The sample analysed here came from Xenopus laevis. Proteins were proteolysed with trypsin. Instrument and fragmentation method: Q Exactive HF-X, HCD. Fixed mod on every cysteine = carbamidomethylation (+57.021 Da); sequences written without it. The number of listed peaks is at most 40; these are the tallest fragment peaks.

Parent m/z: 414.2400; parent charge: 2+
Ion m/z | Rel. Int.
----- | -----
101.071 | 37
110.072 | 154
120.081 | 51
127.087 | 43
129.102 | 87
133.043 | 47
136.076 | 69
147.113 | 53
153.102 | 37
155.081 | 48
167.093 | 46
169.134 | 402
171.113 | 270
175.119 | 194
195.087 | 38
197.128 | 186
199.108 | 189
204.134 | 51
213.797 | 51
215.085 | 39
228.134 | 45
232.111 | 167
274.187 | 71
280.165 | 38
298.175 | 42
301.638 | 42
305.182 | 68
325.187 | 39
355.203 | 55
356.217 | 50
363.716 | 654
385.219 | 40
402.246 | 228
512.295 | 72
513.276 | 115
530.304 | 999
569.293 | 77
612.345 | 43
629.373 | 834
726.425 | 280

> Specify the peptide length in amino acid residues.
Number of residues: 7.

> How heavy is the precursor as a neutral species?
826.465 Da = 2 × (m/z − 1.00728).

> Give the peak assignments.
y1 +R at 175.119; y2 +V at 274.187; y3 +Q at 402.246; y4 +Q at 530.304; y5 +V at 629.373; y6 +P at 726.425; y6²⁺ at 363.716; b2 +TP at 199.108; b3 +V at 298.175; y3-NH3 at 385.219; y4-H2O at 512.295; y4-NH3 at 513.276; y5-NH3 at 612.345; y6-NH3²⁺ at 355.203; b3-H2O at 280.165; a2 at 171.113; int PV-CO at 169.134; int PV at 197.128; int VQ at 228.134; int PVQ at 325.187; imm(Q) at 101.071

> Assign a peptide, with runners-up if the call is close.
{"TPVQQVR": "near certain, 99%"}